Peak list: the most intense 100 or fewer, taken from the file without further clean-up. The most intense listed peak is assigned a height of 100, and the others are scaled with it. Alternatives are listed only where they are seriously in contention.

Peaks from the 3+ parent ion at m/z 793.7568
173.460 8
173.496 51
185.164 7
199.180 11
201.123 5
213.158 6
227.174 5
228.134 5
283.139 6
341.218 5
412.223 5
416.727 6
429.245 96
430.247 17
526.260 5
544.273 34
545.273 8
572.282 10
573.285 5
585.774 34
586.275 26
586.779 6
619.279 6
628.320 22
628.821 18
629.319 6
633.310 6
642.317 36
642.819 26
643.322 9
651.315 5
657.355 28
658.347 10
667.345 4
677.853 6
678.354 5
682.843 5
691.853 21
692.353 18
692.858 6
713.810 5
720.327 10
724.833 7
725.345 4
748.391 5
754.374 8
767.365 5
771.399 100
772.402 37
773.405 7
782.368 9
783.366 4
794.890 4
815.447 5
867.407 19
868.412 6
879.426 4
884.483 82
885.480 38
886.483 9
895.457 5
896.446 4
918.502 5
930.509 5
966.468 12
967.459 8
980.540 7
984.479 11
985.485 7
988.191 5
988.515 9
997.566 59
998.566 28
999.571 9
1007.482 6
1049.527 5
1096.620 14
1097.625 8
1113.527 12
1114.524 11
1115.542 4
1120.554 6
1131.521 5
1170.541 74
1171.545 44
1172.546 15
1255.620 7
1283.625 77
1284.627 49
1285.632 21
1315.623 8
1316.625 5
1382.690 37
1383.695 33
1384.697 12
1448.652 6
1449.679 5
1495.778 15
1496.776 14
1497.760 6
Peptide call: YALSHPDTVEGLVLINIDPNAK
Estimated confidence: 99%
Alternatives: none
Share of listed intensity explained: 80%
Backbone bonds with an ion: 11 of 21
Measured neutral mass: 2378.249 Da
Marked peaks: internal LV-CO 185.164; internal LI-CO 199.180; y2-NH3 201.123; internal LV 213.158; internal LI 227.174; internal IN 228.134; internal PNA 283.139; internal LIN 341.218; y4-NH3 412.223; y4 429.245; y4 M+1 430.247; y5-H2O 526.260; y5 544.273; y5 M+1 545.273; b5 572.282; b5 M+1 573.285; b11²⁺ 585.774; b11²⁺ M+1 586.275; b11²⁺ M+2 586.779; b12-H2O²⁺ 633.310; b12²⁺ 642.317; b12²⁺ M+1 642.819; b12²⁺ M+2 643.322; y6 657.355; b13-H2O²⁺ 682.843; b13²⁺ 691.853; b13²⁺ M+1 692.353; b13²⁺ M+2 692.858; b14²⁺ 748.391; y7-NH3 754.374; y7 771.399; y7 M+1 772.402; y7 M+2 773.405; b8-H2O 867.407; b8-H2O M+1 868.412; y8 884.483; y8 M+1 885.480; y8 M+2 886.483; b17²⁺ 918.502; b9-H2O 966.468; y9-NH3 980.540; b9 984.479; b9 M+1 985.485; y9 997.566; y9 M+1 998.566; y9 M+2 999.571; b10 1113.527; b10 M+1 1114.524; b11 1170.541; b11 M+1 1171.545; b11 M+2 1172.546; b12 1283.625; b12 M+1 1284.627; b12 M+2 1285.632; b13 1382.690; b13 M+1 1383.695; b13 M+2 1384.697; b14 1495.778; b14 M+1 1496.776

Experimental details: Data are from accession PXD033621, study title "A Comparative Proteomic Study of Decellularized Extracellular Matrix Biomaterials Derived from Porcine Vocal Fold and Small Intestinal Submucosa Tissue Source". Sample organism: Sus scrofa. Experimental condition: material: vocal fold; treatment: native (not decellularized). Digestion of the proteins employed trypsin. Acquisition instrument: Orbitrap Fusion.